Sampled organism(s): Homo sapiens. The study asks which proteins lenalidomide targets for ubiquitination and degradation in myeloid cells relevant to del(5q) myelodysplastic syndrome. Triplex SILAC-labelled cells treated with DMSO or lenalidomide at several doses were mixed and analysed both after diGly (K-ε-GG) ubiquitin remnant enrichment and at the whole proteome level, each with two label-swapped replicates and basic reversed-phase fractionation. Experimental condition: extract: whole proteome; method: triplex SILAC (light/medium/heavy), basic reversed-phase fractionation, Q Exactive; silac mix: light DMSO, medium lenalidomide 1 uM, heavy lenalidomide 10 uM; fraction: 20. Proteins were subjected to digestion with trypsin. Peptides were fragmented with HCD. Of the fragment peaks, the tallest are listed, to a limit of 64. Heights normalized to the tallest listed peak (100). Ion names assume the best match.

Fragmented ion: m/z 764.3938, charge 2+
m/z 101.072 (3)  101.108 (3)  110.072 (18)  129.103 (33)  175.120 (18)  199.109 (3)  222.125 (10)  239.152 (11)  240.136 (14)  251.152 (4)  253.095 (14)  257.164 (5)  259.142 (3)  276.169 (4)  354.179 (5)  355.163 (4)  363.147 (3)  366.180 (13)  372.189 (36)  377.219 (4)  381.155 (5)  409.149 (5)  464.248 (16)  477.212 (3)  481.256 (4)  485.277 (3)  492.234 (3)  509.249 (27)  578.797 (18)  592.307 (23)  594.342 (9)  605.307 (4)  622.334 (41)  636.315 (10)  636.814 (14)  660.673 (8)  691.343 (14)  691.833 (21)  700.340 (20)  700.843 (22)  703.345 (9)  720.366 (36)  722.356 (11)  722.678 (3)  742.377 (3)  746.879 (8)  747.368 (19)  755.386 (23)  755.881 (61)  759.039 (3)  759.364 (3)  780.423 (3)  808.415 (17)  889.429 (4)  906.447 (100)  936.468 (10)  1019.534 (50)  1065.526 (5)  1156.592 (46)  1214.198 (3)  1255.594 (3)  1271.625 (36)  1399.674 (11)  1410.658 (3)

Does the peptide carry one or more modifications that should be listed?
No modifications to list.

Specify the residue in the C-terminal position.
Arginine, i.e. R.

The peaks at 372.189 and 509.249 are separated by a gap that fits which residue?
Measured gap 137.060 versus residue mass 137.059: a match to histidine (H).

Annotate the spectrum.
101.07 is immonium Q, 101.11 is a1, 110.07 is immonium H, 175.12 is y1, 239.15 is b2-H2O, 240.14 is b2-NH3, 251.15 is int(HL), 253.10 is int(DH), 257.16 is b2, 259.14 is y2-NH3, 276.17 is y2, 354.18 is b3-H2O, 355.16 is b3-NH3, 366.18 is int(DHL), 372.19 is b3, 377.22 is y3, 381.16 is int(QDH), 464.25 is y4, 481.26 is a4, 509.25 is b4, 578.80 is y9(2+), 592.31 is y5, 594.34 is a5, 605.31 is b5-NH3, 622.33 is b5, 636.32 is y10(2+), 636.81 is y10(2+) iso1, 691.34 is y11-H2O(2+), 691.83 is y11-NH3(2+), 700.34 is y11(2+), 700.84 is y11(2+) iso1, 703.35 is y6-NH3, 720.37 is y6, 755.39 is prec-H2O(2+), 755.88 is prec-NH3(2+), 780.42 is a6, 808.42 is b6, 889.43 is y7-NH3, 906.45 is y7, 936.47 is b7, 1019.53 is y8, 1156.59 is y9, 1271.63 is y10, 1399.67 is y11

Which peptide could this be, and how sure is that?
KQDHLWQQSTTR
Assignment confidence: 99%